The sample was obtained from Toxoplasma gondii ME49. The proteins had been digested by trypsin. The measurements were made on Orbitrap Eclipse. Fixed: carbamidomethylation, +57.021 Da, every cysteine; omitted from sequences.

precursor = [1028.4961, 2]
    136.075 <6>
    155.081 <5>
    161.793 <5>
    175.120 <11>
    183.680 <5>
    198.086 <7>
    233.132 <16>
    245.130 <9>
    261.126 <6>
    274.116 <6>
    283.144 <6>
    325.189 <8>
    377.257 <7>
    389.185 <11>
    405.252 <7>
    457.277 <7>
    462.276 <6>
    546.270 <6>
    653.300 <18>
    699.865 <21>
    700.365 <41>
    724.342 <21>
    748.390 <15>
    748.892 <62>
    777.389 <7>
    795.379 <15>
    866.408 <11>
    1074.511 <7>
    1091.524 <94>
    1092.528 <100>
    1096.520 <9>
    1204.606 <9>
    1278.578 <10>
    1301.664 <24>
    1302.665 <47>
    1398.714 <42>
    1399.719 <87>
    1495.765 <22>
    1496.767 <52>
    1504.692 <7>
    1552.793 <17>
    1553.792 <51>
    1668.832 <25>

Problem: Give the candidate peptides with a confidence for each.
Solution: M(ox)LQDGPPPLPQAAAGGGSGYR [99%]

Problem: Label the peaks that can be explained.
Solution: {"1092.528": "y12 iso1", "1091.524": "y12", "1398.714": "y15", "1301.664": "y14", "1495.765": "y16", "724.342": "y8", "699.865": "y15^2+", "653.300": "y7", "1552.793": "y17", "233.132": "a2", "795.379": "y9", "748.390": "y16^2+", "389.185": "b3", "866.408": "y10", "175.120": "y1", "1204.606": "y13", "325.189": "b3-CH4SO", "1074.511": "y12-NH3", "405.252": "int PPPL", "261.126": "b2", "546.270": "y12^2+", "136.075": "imm. Y"}

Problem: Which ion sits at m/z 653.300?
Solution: It is y7 at m/z 653.300: the last 7 residues (GGGSGYR), charge 1+.

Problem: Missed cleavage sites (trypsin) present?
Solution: No missed sites.

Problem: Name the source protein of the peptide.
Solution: RNA helicase (DDX3X, A0A125YSI7), residues 292 to 312.

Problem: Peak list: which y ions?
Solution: y1, y7, y8, y9, y10, y12, y13, y14, y15, y16 and y17.